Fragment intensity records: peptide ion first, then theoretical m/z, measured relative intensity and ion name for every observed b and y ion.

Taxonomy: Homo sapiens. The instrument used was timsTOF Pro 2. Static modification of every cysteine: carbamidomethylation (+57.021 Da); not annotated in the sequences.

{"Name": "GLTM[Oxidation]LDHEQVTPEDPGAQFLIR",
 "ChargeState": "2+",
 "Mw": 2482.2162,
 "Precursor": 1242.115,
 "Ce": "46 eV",
 "msms": [[288.203, 0.64, "y2"], [647.307, 0.21, "b6"], [901.525, 0.45, "y8"], [913.408, 0.21, "b8"], [1241.583, 1.00, "b11"], [1242.648, 0.23, "y11"]]}

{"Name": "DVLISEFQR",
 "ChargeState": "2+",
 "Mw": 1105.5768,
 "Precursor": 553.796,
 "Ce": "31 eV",
 "msms": [[215.103, 0.25, "b2"], [328.187, 0.23, "b3"], [441.271, 0.17, "b4"], [450.246, 0.48, "y3"], [579.289, 0.37, "y4"], [666.321, 1.00, "y5"], [779.405, 0.72, "y6"], [892.489, 0.28, "y7"]]}

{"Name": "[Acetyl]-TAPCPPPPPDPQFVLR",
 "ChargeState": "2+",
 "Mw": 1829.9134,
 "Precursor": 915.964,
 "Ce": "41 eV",
 "msms": [[312.155, 0.85, "b3"], [472.186, 0.87, "b4"], [569.239, 0.48, "b5"], [666.292, 0.25, "b6"], [759.451, 0.79, "y6"], [763.344, 0.48, "b7"], [874.478, 0.50, "y7"], [971.531, 0.52, "y8"], [1068.584, 1.00, "y9"], [1165.636, 0.19, "y10"]]}